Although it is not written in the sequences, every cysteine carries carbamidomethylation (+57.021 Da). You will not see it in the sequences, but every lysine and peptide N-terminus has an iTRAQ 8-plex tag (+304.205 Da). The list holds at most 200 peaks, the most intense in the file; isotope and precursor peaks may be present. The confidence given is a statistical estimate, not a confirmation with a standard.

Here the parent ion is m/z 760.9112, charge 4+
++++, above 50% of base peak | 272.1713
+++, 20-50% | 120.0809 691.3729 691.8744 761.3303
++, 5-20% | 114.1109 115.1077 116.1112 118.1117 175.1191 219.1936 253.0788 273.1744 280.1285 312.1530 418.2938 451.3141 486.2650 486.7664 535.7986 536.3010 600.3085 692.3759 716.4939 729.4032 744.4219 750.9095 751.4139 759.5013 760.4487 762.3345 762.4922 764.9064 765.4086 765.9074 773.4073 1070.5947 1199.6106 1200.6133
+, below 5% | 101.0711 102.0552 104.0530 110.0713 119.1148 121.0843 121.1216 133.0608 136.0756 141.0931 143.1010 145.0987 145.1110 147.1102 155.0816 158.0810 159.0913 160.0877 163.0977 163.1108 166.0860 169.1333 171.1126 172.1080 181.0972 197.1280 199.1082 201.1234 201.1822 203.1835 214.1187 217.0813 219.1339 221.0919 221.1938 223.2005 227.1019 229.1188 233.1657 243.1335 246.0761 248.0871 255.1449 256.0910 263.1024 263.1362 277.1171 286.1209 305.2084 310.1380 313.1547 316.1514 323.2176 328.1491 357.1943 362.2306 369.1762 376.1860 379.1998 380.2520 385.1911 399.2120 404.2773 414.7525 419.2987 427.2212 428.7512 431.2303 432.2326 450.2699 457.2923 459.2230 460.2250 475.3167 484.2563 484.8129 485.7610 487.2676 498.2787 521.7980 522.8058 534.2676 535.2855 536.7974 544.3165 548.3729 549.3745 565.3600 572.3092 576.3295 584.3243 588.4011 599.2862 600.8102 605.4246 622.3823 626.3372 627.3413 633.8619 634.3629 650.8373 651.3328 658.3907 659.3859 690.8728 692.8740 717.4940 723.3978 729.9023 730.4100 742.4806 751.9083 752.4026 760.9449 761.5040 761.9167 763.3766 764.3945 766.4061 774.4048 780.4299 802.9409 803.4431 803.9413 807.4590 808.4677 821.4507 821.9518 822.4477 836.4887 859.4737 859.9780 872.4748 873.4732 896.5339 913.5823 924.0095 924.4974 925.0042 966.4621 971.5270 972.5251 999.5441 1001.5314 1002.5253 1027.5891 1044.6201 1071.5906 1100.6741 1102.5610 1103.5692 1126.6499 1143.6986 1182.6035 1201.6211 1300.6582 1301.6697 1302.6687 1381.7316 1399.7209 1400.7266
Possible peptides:
* LFGPHDVPVDFIVTPTEVFQVSHR | 0.99
Mods: only the fixed ones | Molecular formula: C135[13C]7H214N35[15N]O38 | Mass error: +1.1 ppm | Explained intensity: 44% | Bond coverage: 21 of 23 | Protein match: Methenyltetrahydrofolate synthase domain-containing protein (C7M84_023786, A0A3R7Q0U0) | Protein positions: 202-225 | Species: Penaeus vannamei | Precursor neutral mass: 3039.616 Da | Order taken from the database: P4-H5, S22-H23
Peak identities: {"691.3729": "b10²⁺", "691.8744": "b10²⁺ isotope", "1199.6106": "y10", "764.9064": "b11²⁺", "486.2650": "b6²⁺", "535.7986": "b7²⁺", "765.4086": "b11²⁺ isotope", "692.3759": "b10²⁺ 2nd isotope", "1200.6133": "y10 isotope", "1070.5947": "b7", "536.3010": "b7²⁺ isotope", "312.1530": "int. DVP", "114.1109": "tag reporter", "116.1112": "tag reporter", "175.1191": "y1", "115.1077": "tag reporter", "486.7664": "b6²⁺ isotope", "418.2938": "b1", "773.4073": "y6", "600.3085": "y10²⁺", "765.9074": "b11²⁺ 2nd isotope", "118.1117": "tag reporter", "459.2230": "int. PVDF", "971.5270": "b6", "872.4748": "y7", "1300.6582": "y11", "1071.5906": "b7 isotope", "1301.6697": "y11 isotope", "121.1216": "tag reporter", "399.2120": "y3", "1102.5610": "y9", "1201.6211": "y10 2nd isotope", "633.8619": "b9²⁺", "498.2787": "y4", "626.3372": "y5", "600.8102": "y10²⁺ isotope", "774.4048": "y6 isotope", "873.4732": "y7 isotope", "821.4507": "b12²⁺", "119.1148": "tag reporter", "1399.7209": "y12", "110.0713": "Imm-H", "821.9518": "b12²⁺ isotope", "310.1380": "int. PTE-H2O", "565.3600": "b2", "692.8740": "b10²⁺ 3rd isotope", "622.3823": "b3", "1001.5314": "y8", "487.2676": "b6²⁺ 2nd isotope", "102.0552": "Imm-E", "328.1491": "int. PTE", "766.4061": "b11²⁺ 3rd isotope", "822.4477": "b12²⁺ 2nd isotope", "1103.5692": "y9 isotope", "972.5251": "b6 isotope", "584.3243": "b8²⁺", "634.3629": "b9²⁺ isotope", "1400.7266": "y12 isotope", "651.3328": "y11²⁺ isotope", "627.3413": "y5 isotope", "1302.6687": "y11 2nd isotope", "428.7512": "b5²⁺", "1182.6035": "y10-NH3", "460.2250": "int. PVDF isotope", "427.2212": "int. PTEV", "1381.7316": "b10", "376.1860": "int. DFI", "101.0711": "Imm-Q", "650.8373": "y11²⁺", "572.3092": "int. PVDFI", "313.1547": "int. DVP isotope", "419.2987": "b1 isotope"}

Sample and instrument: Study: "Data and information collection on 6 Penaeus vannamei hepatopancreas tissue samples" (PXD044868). Sampled organism(s): Penaeus vannamei. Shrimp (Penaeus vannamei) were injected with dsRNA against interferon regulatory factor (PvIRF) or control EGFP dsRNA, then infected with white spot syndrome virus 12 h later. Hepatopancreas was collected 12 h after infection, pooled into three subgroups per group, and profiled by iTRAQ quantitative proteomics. Experimental condition: material: hepatopancreas; treatment: white spot syndrome virus infection; time: 12 h post infection. Cleaved with trypsin. Data acquired on Q Exactive HF.